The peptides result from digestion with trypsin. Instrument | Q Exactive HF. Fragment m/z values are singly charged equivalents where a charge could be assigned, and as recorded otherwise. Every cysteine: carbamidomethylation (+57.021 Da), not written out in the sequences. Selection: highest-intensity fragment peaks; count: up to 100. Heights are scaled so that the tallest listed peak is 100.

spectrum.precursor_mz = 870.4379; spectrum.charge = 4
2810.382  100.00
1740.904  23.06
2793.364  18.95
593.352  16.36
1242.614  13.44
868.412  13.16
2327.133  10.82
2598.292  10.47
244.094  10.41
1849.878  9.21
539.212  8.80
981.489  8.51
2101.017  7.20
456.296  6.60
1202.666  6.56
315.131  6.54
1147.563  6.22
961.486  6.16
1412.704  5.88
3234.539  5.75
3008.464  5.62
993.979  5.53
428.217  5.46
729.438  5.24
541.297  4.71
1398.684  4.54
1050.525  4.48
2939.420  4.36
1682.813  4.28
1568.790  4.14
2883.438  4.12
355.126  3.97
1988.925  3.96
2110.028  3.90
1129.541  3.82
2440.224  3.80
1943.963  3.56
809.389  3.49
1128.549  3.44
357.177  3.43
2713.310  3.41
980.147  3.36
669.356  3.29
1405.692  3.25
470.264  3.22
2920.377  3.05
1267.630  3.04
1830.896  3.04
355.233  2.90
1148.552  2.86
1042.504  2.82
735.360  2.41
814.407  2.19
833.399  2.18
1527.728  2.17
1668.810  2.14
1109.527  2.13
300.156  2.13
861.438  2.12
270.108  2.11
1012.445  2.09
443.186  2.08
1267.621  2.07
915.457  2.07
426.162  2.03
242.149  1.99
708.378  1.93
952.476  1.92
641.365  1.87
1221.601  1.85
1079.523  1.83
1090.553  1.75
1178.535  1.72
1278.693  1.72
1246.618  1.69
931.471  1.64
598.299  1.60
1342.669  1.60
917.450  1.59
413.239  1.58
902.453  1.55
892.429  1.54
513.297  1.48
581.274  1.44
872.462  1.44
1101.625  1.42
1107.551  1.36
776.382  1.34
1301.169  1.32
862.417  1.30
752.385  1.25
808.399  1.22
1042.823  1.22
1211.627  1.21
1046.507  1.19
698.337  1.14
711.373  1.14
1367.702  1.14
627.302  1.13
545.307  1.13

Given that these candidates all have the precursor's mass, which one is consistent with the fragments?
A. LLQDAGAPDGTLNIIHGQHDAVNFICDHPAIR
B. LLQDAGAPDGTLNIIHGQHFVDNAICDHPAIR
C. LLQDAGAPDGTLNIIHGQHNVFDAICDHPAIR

A, sequence LLQDAGAPDGTLNIIHGQHDAVNFICDHPAIR. b and y ions with a match: 25 for A, 22 for B and 22 for C.

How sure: 0.99
Matched peaks: internal-LQ = 242.15; internal-QD = 244.09; internal-PDG = 270.11; internal-QDA = 315.13; b3 = 355.23; internal-LQD = 357.18; internal-LQDA = 428.22; y4 = 456.30; b4 = 470.26; b5 = 541.30; y5 = 593.35; y15+++ = 598.30; a7 = 641.37; b7 = 669.36; y12-NH3++ = 698.34; y6 = 708.38; y20+++ = 776.38; y7 = 868.41; y27+++ = 980.15; y8 = 981.49; y17++ = 993.98; y18++ = 1050.53; y9 = 1128.55; y21-H2O++ = 1211.63; y10 = 1242.61; y25++ = 1405.69; y12 = 1412.70; y13 = 1527.73; y16 = 1849.88; y20 = 2327.13; y21 = 2440.22; y23 = 2598.29; y24 = 2713.31; y25-NH3 = 2793.36; y25 = 2810.38; y27-H2O = 2920.38; y30-H2O = 3234.54